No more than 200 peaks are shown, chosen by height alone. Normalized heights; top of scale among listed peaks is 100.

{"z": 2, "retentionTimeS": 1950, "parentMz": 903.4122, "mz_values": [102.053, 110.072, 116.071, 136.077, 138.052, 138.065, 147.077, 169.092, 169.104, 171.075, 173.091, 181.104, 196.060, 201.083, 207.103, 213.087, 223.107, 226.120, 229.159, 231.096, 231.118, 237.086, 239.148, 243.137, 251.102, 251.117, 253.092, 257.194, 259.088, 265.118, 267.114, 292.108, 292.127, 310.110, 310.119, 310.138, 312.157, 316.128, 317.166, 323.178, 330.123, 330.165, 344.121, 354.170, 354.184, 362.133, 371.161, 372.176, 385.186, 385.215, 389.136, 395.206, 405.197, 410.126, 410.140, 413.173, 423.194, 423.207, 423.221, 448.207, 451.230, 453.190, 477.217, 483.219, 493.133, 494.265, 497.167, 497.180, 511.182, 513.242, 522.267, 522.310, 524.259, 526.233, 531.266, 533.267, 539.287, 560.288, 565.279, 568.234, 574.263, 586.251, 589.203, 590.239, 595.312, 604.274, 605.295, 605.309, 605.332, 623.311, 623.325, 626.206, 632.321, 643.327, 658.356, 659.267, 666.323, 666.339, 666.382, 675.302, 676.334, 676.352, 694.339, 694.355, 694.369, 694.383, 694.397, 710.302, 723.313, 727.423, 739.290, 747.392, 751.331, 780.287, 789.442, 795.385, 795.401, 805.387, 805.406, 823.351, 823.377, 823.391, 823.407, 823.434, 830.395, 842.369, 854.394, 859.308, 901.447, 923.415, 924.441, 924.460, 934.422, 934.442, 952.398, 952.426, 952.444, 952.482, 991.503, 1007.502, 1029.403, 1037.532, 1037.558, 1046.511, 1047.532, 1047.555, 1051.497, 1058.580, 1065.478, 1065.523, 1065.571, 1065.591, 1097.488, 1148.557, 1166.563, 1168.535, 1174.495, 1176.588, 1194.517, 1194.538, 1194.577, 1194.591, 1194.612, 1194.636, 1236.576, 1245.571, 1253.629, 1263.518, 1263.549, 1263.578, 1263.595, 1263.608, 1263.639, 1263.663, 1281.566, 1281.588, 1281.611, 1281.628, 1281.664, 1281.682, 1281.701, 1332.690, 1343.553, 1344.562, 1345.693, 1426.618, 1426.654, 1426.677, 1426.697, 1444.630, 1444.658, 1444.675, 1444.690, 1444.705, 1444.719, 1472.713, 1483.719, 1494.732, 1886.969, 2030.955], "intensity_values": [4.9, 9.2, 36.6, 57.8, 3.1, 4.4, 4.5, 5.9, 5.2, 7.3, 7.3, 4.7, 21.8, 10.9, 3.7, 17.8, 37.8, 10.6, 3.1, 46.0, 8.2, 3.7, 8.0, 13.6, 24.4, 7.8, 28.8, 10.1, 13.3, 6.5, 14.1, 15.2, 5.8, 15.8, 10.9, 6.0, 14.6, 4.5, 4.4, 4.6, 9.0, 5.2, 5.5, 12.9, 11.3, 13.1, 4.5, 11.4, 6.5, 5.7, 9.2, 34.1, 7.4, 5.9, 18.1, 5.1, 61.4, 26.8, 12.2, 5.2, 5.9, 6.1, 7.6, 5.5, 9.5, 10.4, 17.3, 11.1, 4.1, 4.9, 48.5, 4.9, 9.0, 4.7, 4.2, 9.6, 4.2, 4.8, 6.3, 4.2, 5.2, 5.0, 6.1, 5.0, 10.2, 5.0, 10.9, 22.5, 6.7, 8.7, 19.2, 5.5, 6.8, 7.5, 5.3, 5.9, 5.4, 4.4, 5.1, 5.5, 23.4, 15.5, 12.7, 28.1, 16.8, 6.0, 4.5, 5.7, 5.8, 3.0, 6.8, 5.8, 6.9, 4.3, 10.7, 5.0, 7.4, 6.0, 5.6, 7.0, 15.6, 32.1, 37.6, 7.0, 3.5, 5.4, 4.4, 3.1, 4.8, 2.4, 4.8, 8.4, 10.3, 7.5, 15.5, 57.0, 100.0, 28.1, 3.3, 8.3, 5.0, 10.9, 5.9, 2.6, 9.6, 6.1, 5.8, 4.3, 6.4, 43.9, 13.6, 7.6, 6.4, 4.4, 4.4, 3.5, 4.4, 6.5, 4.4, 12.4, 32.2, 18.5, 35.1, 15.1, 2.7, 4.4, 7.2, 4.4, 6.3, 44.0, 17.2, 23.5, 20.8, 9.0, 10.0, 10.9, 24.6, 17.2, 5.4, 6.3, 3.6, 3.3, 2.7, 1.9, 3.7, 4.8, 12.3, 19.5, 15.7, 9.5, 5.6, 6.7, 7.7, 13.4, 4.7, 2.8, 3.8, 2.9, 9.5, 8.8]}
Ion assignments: y(1) (116.071) | y(2) (231.096) | y(3) (362.133) | b(2) (253.092) | b(3) (310.119) | b(4) (423.194) | b(5) (522.267) | b(6) (623.311) | b(7) (694.355) | b(8) (823.391) | b(9) (952.444) | b(10) (1065.523) | b(10)²⁺ (533.267) | b(11) (1194.577) | b(12) (1281.588) | b(13) (1444.630) | y(2)-H2O (213.087) | y(3)-H2O (344.121) | b(3)-H2O (292.108) | b(4)-H2O (405.197) | b(6)-H2O (605.309) | b(7)-H2O (676.334) | b(8)-H2O (805.387) | b(9)-H2O (934.422) | b(10)-H2O (1047.532) | b(10)-H2O²⁺ (524.259) | b(11)-H2O (1176.588) | b(12)-H2O (1263.578) | b(13)-H2O (1426.654) | a(4) (395.206) | a(5) (494.265) | a(6) (595.312) | a(8) (795.401) | a(9) (924.441) | a(10) (1037.532) | a(11) (1166.563) | int TA (173.091) | int AE (201.083) | int SY-CO (223.107) | int EL (243.137) | int SY (251.102) | int EE (259.088) | int LES-H2O (312.157) | int AEE (330.123) | int LES (330.165) | int EEL-H2O (354.170) | int EEL (372.176) | int YMD (410.140) | int SYMD (497.167) | int ESYM (511.182) | E immonium (102.053) | H immonium (110.072) | Y immonium (136.077)
Peptide: HDGIVTAEELESYMDP, probability 0.99
Molecular formula: C77H116N18O30S
Theoretical neutral mass: 1804.7825 Da
Precursor error: +15.1 ppm
Explained intensity: 46%
Backbone bonds with an ion: 14 of 15
Source protein: 45 kDa calcium-binding protein (SDF4, Q9BRK5)
Protein positions: 294-309
Species: Homo sapiens

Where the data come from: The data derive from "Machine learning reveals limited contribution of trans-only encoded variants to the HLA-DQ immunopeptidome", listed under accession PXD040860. Species sampled: Homo sapiens. Sample details: run type: fraction series; strain: IHW09060; material: HLA-homozygous B lymphoblastoid cells; medium: RPMI with 15% fetal bovine serum and sodium pyruvate; extract: HLA-DQ-bound peptides (SPVL3 antibody affinity eluate); fraction: RP-HPLC fraction 24. Digestion enzyme: none used. Instrument = TripleTOF 5600.